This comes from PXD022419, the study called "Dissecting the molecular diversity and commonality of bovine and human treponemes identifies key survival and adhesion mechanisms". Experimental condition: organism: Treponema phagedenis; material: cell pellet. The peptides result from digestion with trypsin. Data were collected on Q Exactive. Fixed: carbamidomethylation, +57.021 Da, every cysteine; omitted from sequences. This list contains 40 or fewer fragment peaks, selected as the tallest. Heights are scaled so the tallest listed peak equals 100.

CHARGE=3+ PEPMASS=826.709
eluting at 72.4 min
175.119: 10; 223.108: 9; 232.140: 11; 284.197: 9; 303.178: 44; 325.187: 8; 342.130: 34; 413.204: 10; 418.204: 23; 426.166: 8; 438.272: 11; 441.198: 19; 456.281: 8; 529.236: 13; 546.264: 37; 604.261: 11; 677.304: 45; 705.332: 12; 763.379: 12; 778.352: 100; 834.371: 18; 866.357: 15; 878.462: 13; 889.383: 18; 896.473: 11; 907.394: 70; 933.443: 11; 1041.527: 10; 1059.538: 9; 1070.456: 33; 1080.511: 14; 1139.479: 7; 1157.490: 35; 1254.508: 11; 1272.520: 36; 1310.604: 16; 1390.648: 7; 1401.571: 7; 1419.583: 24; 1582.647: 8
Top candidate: LGLATPEDVYFDSYETMQDAGR
Chance of being right: 99%
Runners-up: -
Formula: C108H160N26O39S | Share of listed intensity explained: 85% | Bonds covered: 15 of 21
Fragment matches: y_1 175.119 | y_2 232.140 | b_3 284.197 | y_3 303.178 | internal-PED 342.130 | y_4 418.204 | internal-YFD 426.166 | b_5-H2O 438.272 | internal-PEDV 441.198 | b_5 456.281 | y_5-NH3 529.236 | y_5 546.264 | internal-PEDVY 604.261 | y_6 677.304 | y_7 778.352 | b_9-H2O 878.462 | y_8-H2O 889.383 | b_9 896.473 | y_8 907.394 | b_10-H2O 1041.527 | b_10 1059.538 | y_9 1070.456 | y_10-H2O 1139.479 | y_10 1157.490 | y_11-H2O 1254.508 | y_11 1272.520 | b_13-H2O 1390.648 | y_12-H2O 1401.571 | y_12 1419.583 | y_13 1582.647